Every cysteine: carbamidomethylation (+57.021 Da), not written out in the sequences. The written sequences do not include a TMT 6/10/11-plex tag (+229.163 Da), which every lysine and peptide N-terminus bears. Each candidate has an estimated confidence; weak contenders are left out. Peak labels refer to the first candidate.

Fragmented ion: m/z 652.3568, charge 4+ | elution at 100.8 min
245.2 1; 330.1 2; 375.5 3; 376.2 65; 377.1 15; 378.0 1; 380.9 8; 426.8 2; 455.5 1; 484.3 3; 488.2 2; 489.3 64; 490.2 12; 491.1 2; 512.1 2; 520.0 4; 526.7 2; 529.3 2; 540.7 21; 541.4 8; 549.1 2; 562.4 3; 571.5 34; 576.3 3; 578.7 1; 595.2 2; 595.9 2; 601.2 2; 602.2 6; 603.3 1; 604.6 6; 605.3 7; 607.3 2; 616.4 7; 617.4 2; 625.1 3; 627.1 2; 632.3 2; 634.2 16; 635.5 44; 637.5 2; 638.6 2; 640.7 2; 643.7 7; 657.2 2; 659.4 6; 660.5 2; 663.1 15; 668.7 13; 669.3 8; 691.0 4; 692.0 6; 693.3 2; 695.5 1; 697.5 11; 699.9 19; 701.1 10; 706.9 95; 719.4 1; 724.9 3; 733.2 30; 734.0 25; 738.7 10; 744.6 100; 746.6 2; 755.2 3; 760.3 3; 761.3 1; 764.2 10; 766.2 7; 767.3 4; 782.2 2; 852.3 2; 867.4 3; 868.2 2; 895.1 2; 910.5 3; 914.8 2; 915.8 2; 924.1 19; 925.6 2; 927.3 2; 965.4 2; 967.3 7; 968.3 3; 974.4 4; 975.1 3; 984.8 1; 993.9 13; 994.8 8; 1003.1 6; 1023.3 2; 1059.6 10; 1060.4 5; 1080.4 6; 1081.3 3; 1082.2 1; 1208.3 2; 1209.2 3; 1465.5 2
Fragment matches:
m/z 376.2: y1
m/z 489.3: y2
m/z 635.5: y10²⁺
m/z 571.5: y9²⁺
m/z 733.2: b9²⁺
m/z 540.7: b6²⁺
m/z 924.1: b13²⁺
m/z 699.9: y11²⁺
m/z 377.1: y1 isotope
m/z 993.9: b15-H2O²⁺
m/z 490.2: y2 isotope
m/z 764.2: y12²⁺
m/z 1059.6: b16²⁺
m/z 380.9: y5²⁺
m/z 967.3: b5
m/z 659.4: y4
m/z 1080.4: b6
m/z 1003.1: b15²⁺
m/z 968.3: b5 isotope
m/z 1081.3: b6 isotope
m/z 852.3: b4
m/z 660.5: y4 isotope
Proposed peptide: LWYCDLQQEPNGITGILK [99%]
Formula: C113[13C]8H190N26[15N]2O33S | Calculated monoisotopic mass: 2605.3980 Da | Precursor mass error: +0.0 ppm | Share of listed intensity explained: 45% | Bonds covered: 11 of 17 | Protein match: Prolyl endopeptidase (Prep, Q9QUR6) | Location: 261-278 | Neutral mass: 2605.398 Da

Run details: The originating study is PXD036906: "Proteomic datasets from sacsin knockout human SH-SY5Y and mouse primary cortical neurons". The sample comes from Mus musculus. The digest was prepared with trypsin. For these spectra the fragmentation method was CID. Fragment m/z values are accurate only to about 0.5.